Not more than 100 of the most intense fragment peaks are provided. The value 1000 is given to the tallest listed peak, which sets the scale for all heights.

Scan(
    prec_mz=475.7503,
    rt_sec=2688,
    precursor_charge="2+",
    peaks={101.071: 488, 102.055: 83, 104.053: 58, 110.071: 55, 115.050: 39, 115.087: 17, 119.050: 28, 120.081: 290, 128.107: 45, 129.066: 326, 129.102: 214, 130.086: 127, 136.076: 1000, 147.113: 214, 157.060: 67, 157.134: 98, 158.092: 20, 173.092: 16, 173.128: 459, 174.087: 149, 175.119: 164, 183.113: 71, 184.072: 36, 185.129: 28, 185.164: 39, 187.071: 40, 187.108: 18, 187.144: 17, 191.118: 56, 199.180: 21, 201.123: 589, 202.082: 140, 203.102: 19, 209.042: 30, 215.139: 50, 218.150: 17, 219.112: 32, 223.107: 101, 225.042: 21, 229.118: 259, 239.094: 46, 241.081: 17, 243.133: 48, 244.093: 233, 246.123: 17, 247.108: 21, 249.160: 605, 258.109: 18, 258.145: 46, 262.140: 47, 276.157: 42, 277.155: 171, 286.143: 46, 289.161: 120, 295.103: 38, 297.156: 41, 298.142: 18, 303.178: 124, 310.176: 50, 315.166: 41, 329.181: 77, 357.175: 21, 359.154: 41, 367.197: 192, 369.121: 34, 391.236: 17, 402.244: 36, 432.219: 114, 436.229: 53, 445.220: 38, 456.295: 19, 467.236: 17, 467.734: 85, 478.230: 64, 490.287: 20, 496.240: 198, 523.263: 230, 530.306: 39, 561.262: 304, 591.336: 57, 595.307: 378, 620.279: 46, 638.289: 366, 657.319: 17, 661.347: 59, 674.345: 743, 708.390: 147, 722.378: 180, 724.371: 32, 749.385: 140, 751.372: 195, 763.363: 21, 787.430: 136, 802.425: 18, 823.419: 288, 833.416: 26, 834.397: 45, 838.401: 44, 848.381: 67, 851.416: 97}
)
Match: YLIEEQR
Confidence in the match: high
Molecular formula: C42H67N11O14
Precursor mass error: -0.9 ppm
Share of listed intensity explained: 33%
Bonds covered: 6 of 6
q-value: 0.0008
Measured neutral mass: 949.486 Da
What each peak is:
Imm-Q	101.071
Imm-E	102.055
Imm-Y	136.076
y1-NH3	158.092
y1	175.119
a2	249.160
b2	277.155
y2	303.178
y3	432.219
precursor-NH3++	467.236
y4	561.262
y5-NH3	657.319
y5	674.345
y6	787.430
Probably mixed in: GADIVEGYK [z=2] - b2 129.066, y1 147.113, b3 244.093, y2 310.176, b4 357.175, y3 367.197, y4 496.240, y5 595.307, y6 708.390, y7 823.419

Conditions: Digestion of the proteins employed trypsin. Instrument used: Q Exactive HF. Fragmentation used: HCD.